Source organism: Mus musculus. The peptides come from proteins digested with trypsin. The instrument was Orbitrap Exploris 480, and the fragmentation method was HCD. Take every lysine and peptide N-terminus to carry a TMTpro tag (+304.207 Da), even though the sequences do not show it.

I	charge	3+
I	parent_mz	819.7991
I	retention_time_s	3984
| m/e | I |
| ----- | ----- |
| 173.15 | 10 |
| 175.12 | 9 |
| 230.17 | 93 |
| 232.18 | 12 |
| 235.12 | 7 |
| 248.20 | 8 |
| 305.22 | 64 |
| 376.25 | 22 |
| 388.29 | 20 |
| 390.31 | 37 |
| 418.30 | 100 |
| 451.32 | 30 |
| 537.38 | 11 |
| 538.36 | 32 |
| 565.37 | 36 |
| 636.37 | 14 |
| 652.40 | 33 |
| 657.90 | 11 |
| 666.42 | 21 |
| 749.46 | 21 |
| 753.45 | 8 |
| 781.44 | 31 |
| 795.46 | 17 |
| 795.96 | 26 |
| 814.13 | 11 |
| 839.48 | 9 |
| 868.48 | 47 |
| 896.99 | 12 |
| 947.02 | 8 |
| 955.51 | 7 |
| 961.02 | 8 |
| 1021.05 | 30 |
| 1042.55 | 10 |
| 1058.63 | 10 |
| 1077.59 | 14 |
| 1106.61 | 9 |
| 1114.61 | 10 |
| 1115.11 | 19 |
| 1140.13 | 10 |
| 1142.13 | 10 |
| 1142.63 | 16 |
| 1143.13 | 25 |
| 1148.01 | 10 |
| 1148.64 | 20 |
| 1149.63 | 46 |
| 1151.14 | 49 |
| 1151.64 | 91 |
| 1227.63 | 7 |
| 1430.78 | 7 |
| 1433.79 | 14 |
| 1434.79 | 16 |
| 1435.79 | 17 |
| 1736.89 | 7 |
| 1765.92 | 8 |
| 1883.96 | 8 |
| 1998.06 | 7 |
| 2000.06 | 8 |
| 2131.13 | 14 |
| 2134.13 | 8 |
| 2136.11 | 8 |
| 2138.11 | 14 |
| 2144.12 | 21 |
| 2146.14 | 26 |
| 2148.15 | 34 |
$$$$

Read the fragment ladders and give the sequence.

In neutral form, the 3+ precursor at m/z 819.7991 has a mass of 2456.375 Da.

The y ions, taken from the C-terminus, build up from water plus a proton (19.018):
y1 451.32: +432.30 = K(+304.21)
y2 538.36: +87.04 = S
y3 652.40: +114.04 = N
y4 781.44: +129.04 = E
Final y -> MH+: 1675.94 = a gap of unknown composition

The b series goes from the N-terminus, and its starting value is a proton (1.007):
b1 418.30: +417.29 = L/I with the terminal +304.21
b2 565.37: +147.07 = F
b3 666.42: +101.05 = T
b4 753.45: +87.03 = S
b5 868.48: +115.03 = D
b6 955.51: +87.03 = S
b7 1042.55: +87.04 = S

b 1042.55 plus y 781.44 differs from the neutral mass plus two protons by 634.40 = a gap of unknown composition

Reading, N- to C-terminus: LFTSDSS[634.40]ENSK (unresolved stretches are given as masses). Mass does not tell L from I, so L stands for either.

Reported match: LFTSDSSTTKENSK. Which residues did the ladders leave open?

634.40 Da is TTK(tmtpro), whose residues add up to 634.397.
Calculated mass 2456.358 Da; observed 2456.375 Da.

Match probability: 99%
Peaks accounted for: 451.32 -> y1, 538.36 -> y2, 652.40 -> y3, 781.44 -> y4, 657.90 -> y6(2+), 795.46 -> y9(2+), 947.02 -> y12(2+), 418.30 -> b1, 565.37 -> b2, 666.42 -> b3, 753.45 -> b4, 868.48 -> b5, 955.51 -> b6, 1042.55 -> b7, 390.31 -> a1, 537.38 -> a2, 814.13 -> precursor-NH3(3+), 305.22 -> whole tag, 795.96 -> y9(2+) 13C